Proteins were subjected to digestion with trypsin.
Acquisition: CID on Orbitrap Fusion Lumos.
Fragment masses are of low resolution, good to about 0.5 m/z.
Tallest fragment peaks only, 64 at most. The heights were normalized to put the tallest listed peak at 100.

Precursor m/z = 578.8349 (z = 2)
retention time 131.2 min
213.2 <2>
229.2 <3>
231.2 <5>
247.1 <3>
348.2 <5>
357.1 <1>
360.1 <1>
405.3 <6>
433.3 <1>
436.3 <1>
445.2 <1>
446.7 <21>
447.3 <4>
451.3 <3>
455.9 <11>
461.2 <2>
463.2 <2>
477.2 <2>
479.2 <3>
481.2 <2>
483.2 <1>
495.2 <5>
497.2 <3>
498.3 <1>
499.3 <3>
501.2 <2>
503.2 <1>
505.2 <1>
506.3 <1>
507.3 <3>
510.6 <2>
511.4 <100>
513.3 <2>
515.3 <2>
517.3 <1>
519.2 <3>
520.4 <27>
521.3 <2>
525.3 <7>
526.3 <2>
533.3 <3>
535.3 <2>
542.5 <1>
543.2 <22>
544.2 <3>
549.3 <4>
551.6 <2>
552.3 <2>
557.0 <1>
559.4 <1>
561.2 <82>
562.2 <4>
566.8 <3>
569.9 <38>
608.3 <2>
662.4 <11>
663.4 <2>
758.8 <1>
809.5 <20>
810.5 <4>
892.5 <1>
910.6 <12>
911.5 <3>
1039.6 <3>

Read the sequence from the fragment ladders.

The precursor, m/z 578.8349 with charge state 2+, has neutral mass 1155.655 Da.

y fragments, read from the C-terminus, starting with one water and one proton (19.018):
y2 247.1: +228.1 = perhaps D + L/I, or E + V, or M + P, or N + N (order unknown)
y3 348.2: +101.1 = T
y4 495.2: +147.0 = F
From the last y ion to the whole peptide (MH+): 661.5 = a stretch that the mass alone does not identify

We read the b series from the N-terminus, starting from a proton (1.007):
b2 549.3: +548.3 = perhaps D + E, or F + P, or L/I + M, or M(+15.99) + P, after taking off the terminal +304.21 (order unknown)
b3 662.4: +113.1 = L/I
b4 809.5: +147.1 = F
b5 910.6: +101.1 = T
b6 1039.6: +129.0 = E
Between the last b ion and the whole peptide (MH+ - H2O): 99.1 = V

These singly charged ions give only part of the sequence: <gap 548.3>LFTEV. I and L are not distinguished.

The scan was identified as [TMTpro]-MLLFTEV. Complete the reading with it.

[TMTpro]-ML accounts for the 548.3 gap (calc. 548.332).
The whole peptide comes to 1155.653 Da, against 1155.655 measured.

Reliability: 99%
Labelled peaks:
  247.1 y2 +EV
  348.2 y3 +T
  495.2 y4 +F
  549.3 b2 +[TMTpro]-ML
  662.4 b3 +L
  809.5 b4 +F
  910.6 b5 +T
  1039.6 b6 +E
  229.2 y2-18
  569.9 p-18^2
  663.4 b3 iso1
  810.5 b4 iso1
  911.5 b5 iso1